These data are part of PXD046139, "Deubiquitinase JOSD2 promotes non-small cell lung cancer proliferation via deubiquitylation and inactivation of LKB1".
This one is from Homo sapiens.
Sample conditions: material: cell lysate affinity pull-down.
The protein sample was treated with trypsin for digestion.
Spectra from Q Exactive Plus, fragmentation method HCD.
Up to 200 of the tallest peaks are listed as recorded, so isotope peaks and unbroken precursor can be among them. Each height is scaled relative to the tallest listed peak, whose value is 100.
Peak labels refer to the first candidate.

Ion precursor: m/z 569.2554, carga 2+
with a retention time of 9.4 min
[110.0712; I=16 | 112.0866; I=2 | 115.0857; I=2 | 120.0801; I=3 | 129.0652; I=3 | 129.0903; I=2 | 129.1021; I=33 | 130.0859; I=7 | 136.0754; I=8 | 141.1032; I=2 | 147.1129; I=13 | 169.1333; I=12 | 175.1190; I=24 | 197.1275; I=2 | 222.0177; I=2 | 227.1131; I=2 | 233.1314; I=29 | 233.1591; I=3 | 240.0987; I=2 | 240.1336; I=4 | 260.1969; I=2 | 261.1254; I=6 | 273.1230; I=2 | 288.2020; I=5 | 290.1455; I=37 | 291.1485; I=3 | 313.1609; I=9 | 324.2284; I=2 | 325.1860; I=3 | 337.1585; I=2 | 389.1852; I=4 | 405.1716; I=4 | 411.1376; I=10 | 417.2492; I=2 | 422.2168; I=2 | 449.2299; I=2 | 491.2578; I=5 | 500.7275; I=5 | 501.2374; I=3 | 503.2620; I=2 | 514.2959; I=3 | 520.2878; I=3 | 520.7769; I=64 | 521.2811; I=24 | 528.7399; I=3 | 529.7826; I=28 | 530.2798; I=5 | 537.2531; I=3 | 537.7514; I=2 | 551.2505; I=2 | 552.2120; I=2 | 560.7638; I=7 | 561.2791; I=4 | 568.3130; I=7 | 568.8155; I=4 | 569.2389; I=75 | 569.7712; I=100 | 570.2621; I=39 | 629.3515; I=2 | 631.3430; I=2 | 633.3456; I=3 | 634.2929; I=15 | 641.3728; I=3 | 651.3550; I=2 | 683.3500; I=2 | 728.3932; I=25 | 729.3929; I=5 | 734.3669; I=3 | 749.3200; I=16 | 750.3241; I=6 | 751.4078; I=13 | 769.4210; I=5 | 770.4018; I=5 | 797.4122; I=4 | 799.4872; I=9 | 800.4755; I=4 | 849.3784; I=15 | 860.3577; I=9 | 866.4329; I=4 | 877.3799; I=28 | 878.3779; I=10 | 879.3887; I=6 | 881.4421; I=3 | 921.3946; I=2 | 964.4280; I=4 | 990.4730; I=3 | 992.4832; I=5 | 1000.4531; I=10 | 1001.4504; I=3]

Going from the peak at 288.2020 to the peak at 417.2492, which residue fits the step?
The difference is 129.0472, which corresponds to glutamate (E), residue mass 129.0426.

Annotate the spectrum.
- 233.13: a2
- 877.38: y7
- 175.12: y1
- 749.32: y6
- 634.29: y5
- 878.38: y7 iso1
- 860.36: y7-NH3
- 879.39: y7 iso2
- 261.13: b2
- 750.32: y6 iso1
- 288.20: y2
- 389.19: b3
- 537.25: parent-CH4SO(2+)
- 990.47: y8
- 325.19: b3-CH4SO
- 197.13: b2-CH4SO
- 417.25: y3
- 537.75: parent-CH4SO(2+) iso1
- 112.09: R-NH3 immonium

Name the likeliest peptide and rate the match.
M(+15.99)LQDGC(+57.02)ELR
Probability: 99%

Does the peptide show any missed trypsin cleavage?
Count: 0.